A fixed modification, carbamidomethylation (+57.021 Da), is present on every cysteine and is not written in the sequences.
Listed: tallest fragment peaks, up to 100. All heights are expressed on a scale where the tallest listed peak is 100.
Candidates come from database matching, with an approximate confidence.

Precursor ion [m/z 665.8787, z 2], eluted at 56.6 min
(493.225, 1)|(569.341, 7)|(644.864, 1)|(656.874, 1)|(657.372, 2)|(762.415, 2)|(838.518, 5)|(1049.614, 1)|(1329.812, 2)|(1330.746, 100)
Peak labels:
* 569.341 = y5
* 838.518 = y7
* 493.225 = b4
* 762.415 = b6
* 1049.614 = y9-NH3
* 656.874 = parent-H2O²⁺
* 657.372 = parent-NH3²⁺
* 1330.746 = parent
Ranked matches: {"YTLDLRPPLSR": "60%"}
Measured neutral mass: 1329.743 Da

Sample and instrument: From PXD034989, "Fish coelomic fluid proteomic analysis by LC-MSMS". The digestion used trypsin. Instrument used: timsTOF Pro.